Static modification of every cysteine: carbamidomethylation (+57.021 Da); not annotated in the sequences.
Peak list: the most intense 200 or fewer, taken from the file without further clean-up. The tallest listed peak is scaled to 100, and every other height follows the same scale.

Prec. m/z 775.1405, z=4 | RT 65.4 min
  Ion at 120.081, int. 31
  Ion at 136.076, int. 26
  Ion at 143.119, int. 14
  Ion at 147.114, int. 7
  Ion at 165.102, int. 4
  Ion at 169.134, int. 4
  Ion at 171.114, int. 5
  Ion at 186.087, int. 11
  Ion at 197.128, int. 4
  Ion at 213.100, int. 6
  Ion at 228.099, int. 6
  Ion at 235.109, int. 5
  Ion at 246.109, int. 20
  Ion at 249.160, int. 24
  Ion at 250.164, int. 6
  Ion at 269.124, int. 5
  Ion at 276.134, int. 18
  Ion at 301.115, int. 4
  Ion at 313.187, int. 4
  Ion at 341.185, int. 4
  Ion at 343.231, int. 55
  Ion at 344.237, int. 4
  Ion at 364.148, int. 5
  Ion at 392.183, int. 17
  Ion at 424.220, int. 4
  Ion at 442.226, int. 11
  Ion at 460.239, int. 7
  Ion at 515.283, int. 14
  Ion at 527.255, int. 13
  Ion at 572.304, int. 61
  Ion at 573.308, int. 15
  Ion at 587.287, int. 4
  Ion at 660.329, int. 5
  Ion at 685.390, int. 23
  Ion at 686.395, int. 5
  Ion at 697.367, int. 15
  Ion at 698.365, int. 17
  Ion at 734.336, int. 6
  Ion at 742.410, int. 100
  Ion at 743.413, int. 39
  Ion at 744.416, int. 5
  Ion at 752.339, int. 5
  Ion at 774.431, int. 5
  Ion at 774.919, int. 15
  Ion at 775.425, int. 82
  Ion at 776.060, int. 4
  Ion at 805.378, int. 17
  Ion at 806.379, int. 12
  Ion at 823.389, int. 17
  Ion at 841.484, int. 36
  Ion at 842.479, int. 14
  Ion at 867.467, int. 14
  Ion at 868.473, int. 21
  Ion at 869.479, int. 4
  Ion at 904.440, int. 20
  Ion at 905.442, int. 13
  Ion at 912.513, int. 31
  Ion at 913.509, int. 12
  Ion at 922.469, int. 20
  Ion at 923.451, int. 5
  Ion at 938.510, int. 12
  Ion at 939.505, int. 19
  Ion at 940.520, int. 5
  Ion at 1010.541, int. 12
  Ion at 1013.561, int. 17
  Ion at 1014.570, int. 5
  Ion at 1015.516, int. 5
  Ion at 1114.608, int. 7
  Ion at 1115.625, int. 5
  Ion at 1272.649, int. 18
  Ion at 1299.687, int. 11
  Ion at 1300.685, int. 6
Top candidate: SGTLTYEAVFQTSNEGLGQTTAVGIGGDPVK
How sure: 99%
Molecular formula: C134H213N35O49 | Intensity explained: 68% | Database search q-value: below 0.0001 | Protein's organism: Brucella abortus
Fragment ions:
120.081	imm F
136.076	imm Y
143.119	int(AV-CO)
147.114	y1
169.134	int(PV-CO)
171.114	int(AV)
186.087	int(GQ)
197.128	int(PV)
228.099	b3-H2O
246.109	b3
276.134	int(FQ)
301.115	int(NEG)
341.185	b4-H2O
343.231	y3
344.237	y3 isotope
364.148	int(YEA)
442.226	b5-H2O
460.239	b5
515.283	y5
572.304	y6
573.308	y6 isotope
685.390	y7
686.395	y7 isotope
698.365	y15-NH3(2+)
734.336	b7-H2O
742.410	y8
743.413	y8 isotope
744.416	y8 2nd isotope
752.339	b7
805.378	b8-H2O
806.379	b8-H2O isotope
823.389	b8
841.484	y9
904.440	b9-H2O
905.442	b9-H2O isotope
912.513	y10
913.509	y10 isotope
922.469	b9
1013.561	y11
1014.570	y11 isotope
1114.608	y12
1299.687	y14
1300.685	y14 isotope

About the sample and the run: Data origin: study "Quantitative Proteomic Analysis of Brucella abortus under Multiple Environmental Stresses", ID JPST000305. Organism of origin: Brucella abortus. Experimental condition: strain: 104-M; material: cells. Cleaved with trypsin. What were the spectra measured on? Q Exactive.